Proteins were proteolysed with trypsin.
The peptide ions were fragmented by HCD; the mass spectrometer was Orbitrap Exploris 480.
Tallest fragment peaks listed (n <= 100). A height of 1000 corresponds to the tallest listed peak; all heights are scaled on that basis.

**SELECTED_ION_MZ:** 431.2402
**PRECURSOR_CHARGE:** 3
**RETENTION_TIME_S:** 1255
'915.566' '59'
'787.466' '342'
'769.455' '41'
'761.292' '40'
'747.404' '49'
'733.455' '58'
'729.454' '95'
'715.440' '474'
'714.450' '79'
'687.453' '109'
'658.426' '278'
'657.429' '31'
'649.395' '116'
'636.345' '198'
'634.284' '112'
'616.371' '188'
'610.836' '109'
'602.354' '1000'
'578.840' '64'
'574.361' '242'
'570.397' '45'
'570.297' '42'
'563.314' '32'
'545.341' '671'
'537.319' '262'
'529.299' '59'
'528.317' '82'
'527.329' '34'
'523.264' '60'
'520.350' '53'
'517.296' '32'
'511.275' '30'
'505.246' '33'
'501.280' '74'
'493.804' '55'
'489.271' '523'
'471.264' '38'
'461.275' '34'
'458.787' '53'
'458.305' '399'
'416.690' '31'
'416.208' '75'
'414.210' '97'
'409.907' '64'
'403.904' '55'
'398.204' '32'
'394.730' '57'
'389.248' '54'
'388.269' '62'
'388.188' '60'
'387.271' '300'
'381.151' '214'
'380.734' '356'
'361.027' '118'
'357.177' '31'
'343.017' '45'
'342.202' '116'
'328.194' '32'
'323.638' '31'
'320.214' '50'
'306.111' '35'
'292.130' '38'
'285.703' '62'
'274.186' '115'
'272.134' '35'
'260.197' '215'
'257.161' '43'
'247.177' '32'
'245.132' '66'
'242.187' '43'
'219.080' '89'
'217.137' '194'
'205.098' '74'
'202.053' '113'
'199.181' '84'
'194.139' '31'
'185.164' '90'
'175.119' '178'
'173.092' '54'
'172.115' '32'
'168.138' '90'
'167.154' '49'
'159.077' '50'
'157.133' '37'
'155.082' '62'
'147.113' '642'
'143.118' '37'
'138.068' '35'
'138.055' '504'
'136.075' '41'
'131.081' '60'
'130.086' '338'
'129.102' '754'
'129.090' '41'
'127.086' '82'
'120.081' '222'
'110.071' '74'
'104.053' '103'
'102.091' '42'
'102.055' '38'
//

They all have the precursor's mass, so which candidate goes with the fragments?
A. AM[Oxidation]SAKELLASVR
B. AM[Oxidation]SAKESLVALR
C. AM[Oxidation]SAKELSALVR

Final answer: C, AM[Oxidation]SAKELSALVR. Matched b and y ions: 13 for A, 12 for B and 16 for C.

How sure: confident, 99%
Fragment matches: 545.341: y5, 458.305: y4, 787.466: y7, 387.271: y3, 658.426: y6, 537.319: y10²⁺, 175.119: y1, 274.186: y2, 634.284: b6, 610.836: y11²⁺, 104.053: Imm-M, 219.080: b2, 528.317: y5-NH3, 578.840: y11-CH4SO²⁺, 409.907: parent-CH4SO³⁺, 155.082: b2-CH4SO, 915.566: y8, 493.804: y9²⁺, 257.161: y2-NH3, 769.455: y7-H2O, 102.055: Imm-E, 306.111: b3, 527.329: y5-H2O, 505.246: b5, 194.139: y3²⁺